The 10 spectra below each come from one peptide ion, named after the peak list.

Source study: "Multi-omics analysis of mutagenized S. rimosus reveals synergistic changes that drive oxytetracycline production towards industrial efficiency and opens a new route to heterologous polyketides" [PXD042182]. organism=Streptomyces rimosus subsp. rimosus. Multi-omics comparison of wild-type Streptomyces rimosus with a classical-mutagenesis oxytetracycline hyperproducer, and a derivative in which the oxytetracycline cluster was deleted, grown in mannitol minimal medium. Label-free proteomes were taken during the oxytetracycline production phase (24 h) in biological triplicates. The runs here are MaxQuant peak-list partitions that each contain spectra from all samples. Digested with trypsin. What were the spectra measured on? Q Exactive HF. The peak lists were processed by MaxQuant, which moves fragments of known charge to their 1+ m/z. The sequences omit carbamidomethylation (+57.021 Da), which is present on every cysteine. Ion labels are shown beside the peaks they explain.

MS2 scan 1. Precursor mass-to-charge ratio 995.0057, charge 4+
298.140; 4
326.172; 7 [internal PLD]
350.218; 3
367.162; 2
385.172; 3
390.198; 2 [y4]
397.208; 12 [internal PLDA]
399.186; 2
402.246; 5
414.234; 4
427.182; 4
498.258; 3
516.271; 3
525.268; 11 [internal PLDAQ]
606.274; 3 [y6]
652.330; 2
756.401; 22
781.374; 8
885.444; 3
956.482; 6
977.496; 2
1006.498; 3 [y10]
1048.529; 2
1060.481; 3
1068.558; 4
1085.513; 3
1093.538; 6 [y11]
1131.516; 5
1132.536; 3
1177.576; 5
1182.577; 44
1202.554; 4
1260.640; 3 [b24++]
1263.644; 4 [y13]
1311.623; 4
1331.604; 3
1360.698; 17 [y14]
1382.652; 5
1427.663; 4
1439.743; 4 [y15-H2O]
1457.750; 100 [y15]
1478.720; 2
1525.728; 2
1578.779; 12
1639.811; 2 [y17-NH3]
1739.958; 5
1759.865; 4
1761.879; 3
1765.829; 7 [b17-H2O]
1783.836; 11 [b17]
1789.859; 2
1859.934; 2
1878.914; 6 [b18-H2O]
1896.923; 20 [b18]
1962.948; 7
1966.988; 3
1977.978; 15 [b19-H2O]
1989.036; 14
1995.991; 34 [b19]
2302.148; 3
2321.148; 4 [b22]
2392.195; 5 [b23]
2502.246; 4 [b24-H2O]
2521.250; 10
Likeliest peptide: HPDTLVVTTADHGHSSQIVPLDAQPPGLSSTLVTDEGGK, probability 90%
Chemical formula: C171H274N48O61; Intensity explained: 55%; Protein's organism: Streptomyces rimosus

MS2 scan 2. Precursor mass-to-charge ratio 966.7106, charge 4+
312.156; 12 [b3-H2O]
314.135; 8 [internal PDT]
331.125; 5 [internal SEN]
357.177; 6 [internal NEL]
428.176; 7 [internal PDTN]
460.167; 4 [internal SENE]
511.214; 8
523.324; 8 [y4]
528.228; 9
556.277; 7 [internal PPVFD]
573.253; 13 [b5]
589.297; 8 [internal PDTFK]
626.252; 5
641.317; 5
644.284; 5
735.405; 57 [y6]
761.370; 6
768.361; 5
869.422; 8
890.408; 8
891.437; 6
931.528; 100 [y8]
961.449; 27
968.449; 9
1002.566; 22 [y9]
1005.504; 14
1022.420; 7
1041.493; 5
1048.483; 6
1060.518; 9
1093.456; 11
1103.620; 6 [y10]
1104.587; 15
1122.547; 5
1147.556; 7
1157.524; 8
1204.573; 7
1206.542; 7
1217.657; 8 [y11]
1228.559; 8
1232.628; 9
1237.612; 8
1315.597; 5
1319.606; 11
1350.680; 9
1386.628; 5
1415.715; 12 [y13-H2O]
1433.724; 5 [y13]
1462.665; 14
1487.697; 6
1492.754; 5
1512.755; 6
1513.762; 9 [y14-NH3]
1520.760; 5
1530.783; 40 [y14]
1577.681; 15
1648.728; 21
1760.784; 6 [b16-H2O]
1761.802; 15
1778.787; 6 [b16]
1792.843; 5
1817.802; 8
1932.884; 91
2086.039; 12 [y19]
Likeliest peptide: LSENELADSFADTDRNPPVFDPDTNTAPVPDTFKK, probability 90%
Chemical formula: C169H255N43O61; Intensity explained: 45%; Protein's organism: Streptomyces rimosus

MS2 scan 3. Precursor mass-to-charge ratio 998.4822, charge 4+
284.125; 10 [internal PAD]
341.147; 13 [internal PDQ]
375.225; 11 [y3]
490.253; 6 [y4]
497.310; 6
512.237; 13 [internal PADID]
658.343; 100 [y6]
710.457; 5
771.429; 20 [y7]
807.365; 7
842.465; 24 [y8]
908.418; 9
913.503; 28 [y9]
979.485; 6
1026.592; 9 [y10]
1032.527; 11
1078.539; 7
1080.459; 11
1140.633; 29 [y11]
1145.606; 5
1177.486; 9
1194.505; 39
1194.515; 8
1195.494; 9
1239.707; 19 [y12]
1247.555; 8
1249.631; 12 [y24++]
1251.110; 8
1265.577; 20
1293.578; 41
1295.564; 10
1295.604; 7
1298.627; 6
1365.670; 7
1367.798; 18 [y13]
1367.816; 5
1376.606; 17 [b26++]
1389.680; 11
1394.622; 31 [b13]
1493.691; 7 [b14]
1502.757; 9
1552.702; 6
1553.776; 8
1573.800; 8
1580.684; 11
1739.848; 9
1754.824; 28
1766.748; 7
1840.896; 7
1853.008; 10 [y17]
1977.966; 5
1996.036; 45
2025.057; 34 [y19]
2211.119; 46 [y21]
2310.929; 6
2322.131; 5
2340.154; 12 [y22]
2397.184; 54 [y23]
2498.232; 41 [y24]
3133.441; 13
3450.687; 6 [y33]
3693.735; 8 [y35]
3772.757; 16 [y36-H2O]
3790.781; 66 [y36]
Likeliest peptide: VTPDQSIEHTGDNVTGEGEGDDEQIKVNLAALPADIDK, probability 99%
Chemical formula: C167H268N46O67; Intensity explained: 61%; Protein's organism: Streptomyces rimosus

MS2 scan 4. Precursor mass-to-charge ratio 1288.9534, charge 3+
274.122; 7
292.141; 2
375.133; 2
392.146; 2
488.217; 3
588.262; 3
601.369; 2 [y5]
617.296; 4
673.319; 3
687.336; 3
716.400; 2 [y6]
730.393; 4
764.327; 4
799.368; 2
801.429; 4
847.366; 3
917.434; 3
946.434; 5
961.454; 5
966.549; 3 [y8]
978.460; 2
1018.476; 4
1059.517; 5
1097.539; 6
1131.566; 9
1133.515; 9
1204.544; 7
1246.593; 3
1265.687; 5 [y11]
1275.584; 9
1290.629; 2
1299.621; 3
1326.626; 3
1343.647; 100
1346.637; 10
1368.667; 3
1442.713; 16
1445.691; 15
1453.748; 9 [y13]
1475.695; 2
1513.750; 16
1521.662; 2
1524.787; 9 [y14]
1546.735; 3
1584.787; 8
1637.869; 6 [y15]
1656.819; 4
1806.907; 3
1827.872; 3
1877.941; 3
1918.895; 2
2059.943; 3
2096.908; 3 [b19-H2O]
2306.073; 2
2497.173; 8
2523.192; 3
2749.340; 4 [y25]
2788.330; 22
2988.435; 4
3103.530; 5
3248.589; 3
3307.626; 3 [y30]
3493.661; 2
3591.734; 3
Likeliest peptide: LAEEDPSFQVHTDEETGQTIIAGMGELHLDVLVDR, probability 90%
Chemical formula: C166H262N44O60S; Intensity explained: 11%; Protein's organism: Streptomyces rimosus

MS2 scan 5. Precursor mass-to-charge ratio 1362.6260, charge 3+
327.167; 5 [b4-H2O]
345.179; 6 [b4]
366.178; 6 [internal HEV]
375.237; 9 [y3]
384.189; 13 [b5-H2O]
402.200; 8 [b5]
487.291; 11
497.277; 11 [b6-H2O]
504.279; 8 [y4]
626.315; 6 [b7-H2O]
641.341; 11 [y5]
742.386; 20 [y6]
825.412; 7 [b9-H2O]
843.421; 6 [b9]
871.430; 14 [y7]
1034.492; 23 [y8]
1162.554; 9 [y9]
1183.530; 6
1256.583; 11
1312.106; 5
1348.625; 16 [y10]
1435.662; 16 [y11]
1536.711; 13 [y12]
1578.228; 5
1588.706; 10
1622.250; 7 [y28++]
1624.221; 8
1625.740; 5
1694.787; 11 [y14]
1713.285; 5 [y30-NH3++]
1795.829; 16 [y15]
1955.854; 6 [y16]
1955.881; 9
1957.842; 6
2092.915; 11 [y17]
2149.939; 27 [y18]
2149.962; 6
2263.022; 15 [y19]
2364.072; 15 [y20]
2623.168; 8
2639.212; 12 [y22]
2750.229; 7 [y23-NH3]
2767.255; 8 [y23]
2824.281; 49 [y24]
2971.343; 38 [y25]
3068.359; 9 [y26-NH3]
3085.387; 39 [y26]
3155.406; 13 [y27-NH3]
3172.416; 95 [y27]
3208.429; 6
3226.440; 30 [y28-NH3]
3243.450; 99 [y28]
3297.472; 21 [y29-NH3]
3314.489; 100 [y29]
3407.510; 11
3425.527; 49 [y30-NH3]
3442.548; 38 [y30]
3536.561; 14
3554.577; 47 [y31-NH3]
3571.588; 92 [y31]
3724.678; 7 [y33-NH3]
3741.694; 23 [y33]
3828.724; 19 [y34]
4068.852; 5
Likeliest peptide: GSISGIEQAASNFGQQFTLGHCTASTSWQYETHEVTR, probability 99%
Chemical formula: C175H261N51O61S; Intensity explained: 90%; Protein's organism: Streptomyces rimosus

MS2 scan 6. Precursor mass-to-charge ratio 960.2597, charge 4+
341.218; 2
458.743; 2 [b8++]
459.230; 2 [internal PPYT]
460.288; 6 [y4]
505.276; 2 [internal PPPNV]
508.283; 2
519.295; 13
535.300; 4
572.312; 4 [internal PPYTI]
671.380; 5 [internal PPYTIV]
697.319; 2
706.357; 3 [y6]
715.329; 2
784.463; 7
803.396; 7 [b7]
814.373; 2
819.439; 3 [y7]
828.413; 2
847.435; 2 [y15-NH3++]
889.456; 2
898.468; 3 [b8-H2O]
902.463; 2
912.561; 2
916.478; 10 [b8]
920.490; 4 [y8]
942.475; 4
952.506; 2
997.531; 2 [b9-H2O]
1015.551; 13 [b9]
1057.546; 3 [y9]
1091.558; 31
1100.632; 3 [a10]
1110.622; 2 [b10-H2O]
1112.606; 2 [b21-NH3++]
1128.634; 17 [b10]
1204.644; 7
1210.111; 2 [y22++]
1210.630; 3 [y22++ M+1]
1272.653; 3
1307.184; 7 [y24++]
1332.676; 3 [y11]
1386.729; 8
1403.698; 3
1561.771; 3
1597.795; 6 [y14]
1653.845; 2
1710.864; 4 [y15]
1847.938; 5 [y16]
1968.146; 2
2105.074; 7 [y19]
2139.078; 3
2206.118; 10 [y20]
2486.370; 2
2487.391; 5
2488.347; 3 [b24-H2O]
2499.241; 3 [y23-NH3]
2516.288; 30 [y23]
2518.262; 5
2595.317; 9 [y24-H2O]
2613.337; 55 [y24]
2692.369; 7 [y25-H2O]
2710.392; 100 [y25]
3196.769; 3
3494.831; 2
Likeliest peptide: SEKPPYTIVIPPPNVTGSLHLGHAFQHTLMDALTR, probability 99%
Chemical formula: C174H273N47O49S; Intensity explained: 74%; Protein's organism: Streptomyces rimosus

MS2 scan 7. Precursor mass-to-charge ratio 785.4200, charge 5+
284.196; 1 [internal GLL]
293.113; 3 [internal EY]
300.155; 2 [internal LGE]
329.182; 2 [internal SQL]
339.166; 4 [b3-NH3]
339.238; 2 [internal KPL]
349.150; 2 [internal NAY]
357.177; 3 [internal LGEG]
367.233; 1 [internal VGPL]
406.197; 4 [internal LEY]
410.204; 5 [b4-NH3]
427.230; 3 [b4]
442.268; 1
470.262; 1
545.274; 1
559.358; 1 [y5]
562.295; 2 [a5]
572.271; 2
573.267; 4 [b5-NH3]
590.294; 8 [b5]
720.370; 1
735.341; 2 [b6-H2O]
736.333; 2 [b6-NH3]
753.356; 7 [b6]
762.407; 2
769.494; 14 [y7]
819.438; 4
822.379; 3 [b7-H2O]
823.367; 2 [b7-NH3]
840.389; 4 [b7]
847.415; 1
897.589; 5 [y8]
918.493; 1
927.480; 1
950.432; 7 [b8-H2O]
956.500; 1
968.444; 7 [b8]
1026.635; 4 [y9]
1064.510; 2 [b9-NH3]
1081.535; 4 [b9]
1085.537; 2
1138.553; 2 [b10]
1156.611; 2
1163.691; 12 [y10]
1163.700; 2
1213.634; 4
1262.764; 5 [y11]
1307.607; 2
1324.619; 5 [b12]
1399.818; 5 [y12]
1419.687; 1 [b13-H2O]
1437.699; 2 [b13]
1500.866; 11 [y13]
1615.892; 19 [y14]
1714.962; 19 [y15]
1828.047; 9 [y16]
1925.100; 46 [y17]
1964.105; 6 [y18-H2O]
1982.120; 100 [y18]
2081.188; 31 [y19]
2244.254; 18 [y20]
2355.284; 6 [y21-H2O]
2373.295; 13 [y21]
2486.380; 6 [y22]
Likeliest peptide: QINAYYSQLGEGLLEYVGPLVDTHVHEKPLSIALR, probability 99%
Chemical formula: C179H280N46O53; Intensity explained: 94%; Protein's organism: Streptomyces rimosus

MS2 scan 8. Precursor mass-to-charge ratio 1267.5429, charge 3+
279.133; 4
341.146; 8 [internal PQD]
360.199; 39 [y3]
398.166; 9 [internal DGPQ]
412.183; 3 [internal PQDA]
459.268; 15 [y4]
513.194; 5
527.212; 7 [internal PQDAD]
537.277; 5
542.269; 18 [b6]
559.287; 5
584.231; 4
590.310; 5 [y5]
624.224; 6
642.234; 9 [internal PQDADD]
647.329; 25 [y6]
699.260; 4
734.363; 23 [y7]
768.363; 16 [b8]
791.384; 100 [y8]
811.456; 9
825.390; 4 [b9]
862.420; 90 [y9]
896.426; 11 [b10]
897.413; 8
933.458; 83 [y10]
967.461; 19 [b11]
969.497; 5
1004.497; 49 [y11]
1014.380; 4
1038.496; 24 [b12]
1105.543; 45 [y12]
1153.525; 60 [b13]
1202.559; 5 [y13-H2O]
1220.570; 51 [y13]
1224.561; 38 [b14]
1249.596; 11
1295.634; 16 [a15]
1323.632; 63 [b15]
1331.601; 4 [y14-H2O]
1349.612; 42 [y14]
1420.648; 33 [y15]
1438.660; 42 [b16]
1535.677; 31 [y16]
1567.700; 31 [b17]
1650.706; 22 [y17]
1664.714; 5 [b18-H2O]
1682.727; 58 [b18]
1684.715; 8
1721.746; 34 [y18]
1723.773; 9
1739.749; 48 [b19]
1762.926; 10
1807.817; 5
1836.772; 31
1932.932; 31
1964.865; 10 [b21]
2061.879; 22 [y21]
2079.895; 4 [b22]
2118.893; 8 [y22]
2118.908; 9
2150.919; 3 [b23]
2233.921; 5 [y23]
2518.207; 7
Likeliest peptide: AGGAERPEGAAADAVDEDGPQDADDAEDTAAAGSGMVGQR, probability 99%
Chemical formula: C149H234N48O67S; Intensity explained: 87%; Protein's organism: Streptomyces rimosus

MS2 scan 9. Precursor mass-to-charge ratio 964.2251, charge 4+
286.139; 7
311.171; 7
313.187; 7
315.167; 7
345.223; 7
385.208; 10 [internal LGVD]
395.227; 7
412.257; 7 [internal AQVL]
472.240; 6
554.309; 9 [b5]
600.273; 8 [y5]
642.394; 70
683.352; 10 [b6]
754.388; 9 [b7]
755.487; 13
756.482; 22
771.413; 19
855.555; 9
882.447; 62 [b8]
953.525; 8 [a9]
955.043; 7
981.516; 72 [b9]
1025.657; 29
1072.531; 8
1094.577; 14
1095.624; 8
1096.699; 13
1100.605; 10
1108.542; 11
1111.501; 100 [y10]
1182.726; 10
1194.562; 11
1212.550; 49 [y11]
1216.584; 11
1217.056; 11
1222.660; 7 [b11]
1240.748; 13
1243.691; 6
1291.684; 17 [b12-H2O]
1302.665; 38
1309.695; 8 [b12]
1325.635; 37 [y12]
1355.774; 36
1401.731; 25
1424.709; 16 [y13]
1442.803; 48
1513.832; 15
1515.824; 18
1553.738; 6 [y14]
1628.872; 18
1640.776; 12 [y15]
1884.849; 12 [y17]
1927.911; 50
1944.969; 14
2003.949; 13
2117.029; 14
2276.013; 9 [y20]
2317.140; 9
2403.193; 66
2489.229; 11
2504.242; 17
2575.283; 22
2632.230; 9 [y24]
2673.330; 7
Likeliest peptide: IGHFVEAQVLQSLGVDYIDESEVLTPADEVNHSDK, probability 99%
Chemical formula: C169H261N43O60; Intensity explained: 39%; Protein's organism: Streptomyces rimosus

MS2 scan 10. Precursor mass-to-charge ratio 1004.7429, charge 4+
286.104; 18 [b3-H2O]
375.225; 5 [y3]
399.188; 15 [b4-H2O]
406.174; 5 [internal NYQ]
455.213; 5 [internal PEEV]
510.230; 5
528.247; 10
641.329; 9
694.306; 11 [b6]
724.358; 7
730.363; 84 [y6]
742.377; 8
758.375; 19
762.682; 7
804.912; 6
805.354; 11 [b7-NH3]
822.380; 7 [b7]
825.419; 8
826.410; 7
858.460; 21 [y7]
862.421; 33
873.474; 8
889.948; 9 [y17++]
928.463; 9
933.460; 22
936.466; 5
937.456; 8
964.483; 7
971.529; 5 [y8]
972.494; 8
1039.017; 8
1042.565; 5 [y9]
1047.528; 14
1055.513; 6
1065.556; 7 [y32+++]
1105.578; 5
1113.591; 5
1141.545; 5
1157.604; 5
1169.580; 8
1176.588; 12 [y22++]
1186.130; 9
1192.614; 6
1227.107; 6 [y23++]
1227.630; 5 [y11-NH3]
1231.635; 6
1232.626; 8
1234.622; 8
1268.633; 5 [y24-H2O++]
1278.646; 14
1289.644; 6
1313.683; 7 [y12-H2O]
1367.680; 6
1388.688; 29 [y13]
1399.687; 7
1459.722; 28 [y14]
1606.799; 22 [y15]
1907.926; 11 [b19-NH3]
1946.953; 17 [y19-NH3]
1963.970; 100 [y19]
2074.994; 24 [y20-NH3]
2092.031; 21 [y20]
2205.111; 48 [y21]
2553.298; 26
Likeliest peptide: DTSINYQPTGSGAGITTFLQGQTAFAGSDSALKPEEVEK, probability 90%
Chemical formula: C174H271N45O64; Intensity explained: 62%; Protein's organism: Streptomyces rimosus